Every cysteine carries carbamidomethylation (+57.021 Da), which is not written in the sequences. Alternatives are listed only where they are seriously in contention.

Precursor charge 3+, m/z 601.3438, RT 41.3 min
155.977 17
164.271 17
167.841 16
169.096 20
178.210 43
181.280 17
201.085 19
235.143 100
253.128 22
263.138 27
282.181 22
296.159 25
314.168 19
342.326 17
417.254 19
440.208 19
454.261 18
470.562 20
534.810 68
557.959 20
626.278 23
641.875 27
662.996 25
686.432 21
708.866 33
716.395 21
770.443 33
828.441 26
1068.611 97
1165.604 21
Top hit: YVTGVTLPVDAGIVNKR
Confidence: highly likely, 90%
Elemental formula: C81H136N22O24; Precursor mass error: -0.1 ppm; Matched intensity: 47%; Source protein: Short-chain dehydrogenase/reductase SDR (MSMEI_2622, I7FC25); Organism: Mycolicibacterium smegmatis; Residues whose order the peaks leave open: Y1-V2, T3-V5, T6-L7, P8-A11, G12-V14, N15-R17
Ions assigned:
235.143,a2
263.138,b2
417.254,y3
534.810,y10++
641.875,y12++
686.432,y6
716.395,b7-H2O
770.443,y15++
1068.611,y10

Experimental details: Biological source: Mycolicibacterium smegmatis. Recorded for this sample: material: cells; genotype: CarD-FLAG; treatment: anhydrotetracycline induction; dose: 1 ng/mL anhydrotetracycline; time: stationary phase (24 h); medium: Middlebrook 7H9 with 0.2% glycerol and 0.05% Tween 80; extract: anti-FLAG immunoprecipitation eluate. Enzymatic digestion was performed using trypsin. Acquired on Orbitrap Fusion Lumos with HCD.